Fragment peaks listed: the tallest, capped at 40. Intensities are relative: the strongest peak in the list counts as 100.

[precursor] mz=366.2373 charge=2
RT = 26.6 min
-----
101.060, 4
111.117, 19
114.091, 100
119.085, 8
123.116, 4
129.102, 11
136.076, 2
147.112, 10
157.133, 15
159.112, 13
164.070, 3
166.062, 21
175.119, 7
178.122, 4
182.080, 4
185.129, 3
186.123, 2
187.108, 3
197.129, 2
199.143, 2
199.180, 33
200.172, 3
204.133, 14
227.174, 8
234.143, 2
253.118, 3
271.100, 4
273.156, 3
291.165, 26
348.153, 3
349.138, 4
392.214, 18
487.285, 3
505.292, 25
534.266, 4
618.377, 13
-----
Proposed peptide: ILLTSGK (0.80); alternatively LLLTSGK (0.20)
Observed mass: 730.460 Da
Fragment assignments under the best match:
  129.102 y1-H2O
  147.112 y1
  186.123 y2-H2O
  187.108 y2-NH3
  199.180 a2
  204.133 y2
  227.174 b2
  273.156 y3-H2O
  291.165 y3
  392.214 y4
  487.285 y5-H2O
  505.292 y5
  618.377 y6

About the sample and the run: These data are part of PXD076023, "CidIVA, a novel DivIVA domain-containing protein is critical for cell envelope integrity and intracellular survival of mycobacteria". The sample: organism: Mycobacterium smegmatis; material: cell lysate immunoprecipitate; treatment: anti-FLAG pull-down; time: 12 h growth. enzyme=trypsin. The instrument in this experiment was orbitrap; ions were fragmented by HCD.